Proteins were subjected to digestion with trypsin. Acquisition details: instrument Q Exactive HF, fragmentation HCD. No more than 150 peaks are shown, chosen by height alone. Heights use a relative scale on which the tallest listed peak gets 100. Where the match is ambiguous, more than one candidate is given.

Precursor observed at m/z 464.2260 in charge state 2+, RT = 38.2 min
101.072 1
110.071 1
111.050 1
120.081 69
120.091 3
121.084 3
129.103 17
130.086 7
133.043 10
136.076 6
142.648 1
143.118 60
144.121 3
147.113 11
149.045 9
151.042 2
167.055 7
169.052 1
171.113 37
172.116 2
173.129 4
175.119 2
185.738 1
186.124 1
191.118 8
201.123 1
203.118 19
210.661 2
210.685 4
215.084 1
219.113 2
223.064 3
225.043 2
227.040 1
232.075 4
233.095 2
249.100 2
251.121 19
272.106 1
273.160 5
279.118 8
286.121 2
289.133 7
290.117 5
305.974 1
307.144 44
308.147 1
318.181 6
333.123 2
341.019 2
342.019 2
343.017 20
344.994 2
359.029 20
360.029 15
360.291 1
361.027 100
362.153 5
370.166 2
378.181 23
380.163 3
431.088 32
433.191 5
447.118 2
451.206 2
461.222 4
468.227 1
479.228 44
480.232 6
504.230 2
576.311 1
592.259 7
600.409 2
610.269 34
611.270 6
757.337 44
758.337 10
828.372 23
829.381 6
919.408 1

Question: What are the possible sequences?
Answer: VAFMTAC(+57.02)K - very strong, 99%

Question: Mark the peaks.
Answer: 120.08 = immonium F | 121.08 = immonium F iso1 | 129.10 = y1-18 | 130.09 = y1-17 | 133.04 = immonium C(cam) | 143.12 = a2 | 144.12 = a2 iso1 | 147.11 = y1 | 171.11 = b2 | 172.12 = b2 iso1 | 191.12 = internal AF-28 | 215.08 = internal MT-18 | 219.11 = internal AF | 232.08 = internal AC(+57.02) | 233.10 = internal MT | 251.12 = internal FM-28 | 279.12 = internal FM | 289.13 = y2-18 | 290.12 = y2-17 | 307.14 = y2 | 308.15 = y2 iso1 | 318.18 = b3 | 333.12 = internal TAC(+57.02) | 362.15 = internal FMT-18 | 370.17 = y6-18^2 | 378.18 = y3 | 380.16 = internal FMT | 461.22 = y4-18 | 479.23 = y4 | 480.23 = y4 iso1 | 592.26 = y5-18 | 610.27 = y5 | 611.27 = y5 iso1 | 757.34 = y6 | 758.34 = y6 iso1 | 828.37 = y7 | 829.38 = y7 iso1

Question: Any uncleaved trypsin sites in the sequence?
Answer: No.

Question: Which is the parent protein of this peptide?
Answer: Transcriptional regulator, RpiR family (CD630_20480, Q188B6), residues 42 to 49.